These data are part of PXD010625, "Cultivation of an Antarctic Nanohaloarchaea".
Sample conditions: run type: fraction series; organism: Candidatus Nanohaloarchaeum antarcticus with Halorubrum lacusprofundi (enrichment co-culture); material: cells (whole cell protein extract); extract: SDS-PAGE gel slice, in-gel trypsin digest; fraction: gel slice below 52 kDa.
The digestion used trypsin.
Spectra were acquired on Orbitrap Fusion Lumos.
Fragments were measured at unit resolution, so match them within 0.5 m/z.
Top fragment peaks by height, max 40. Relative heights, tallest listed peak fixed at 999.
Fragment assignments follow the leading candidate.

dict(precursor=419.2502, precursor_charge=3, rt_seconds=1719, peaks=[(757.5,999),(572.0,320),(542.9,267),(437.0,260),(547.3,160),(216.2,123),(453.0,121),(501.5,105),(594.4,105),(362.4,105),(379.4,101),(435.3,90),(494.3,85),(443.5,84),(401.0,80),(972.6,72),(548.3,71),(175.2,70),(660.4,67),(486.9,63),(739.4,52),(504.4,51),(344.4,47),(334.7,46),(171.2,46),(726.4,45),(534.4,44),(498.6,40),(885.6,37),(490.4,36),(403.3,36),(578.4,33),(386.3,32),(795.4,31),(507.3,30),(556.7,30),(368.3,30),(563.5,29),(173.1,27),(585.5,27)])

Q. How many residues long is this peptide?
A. The peptide is 12 residues long.

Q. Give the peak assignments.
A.
b2 171.2
y1 175.2
y7^2+ 379.4
y3-NH3 386.3
y3 403.3
y8^2+ 443.5
y9^2+ 486.9
y4 490.4
y10-H2O^2+ 534.4
y5 547.3
y5 M+1 548.3
y11^2+ 572.0
b6-H2O 578.4
y6 660.4
y7-H2O 739.4
y7 757.5
y8 885.6
y9 972.6

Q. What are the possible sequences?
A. LGLSKPLGSIDR (high, 99%)

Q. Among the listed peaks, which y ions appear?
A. y1, y3, y4, y5, y6, y7, y8, y9 and y11.

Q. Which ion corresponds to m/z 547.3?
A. The peak at m/z 547.3 is the ion y5, which here means the last 5 residues (GSIDR), charge 1+.

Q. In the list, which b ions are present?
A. b2.

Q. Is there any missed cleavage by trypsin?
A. No missed cleavages.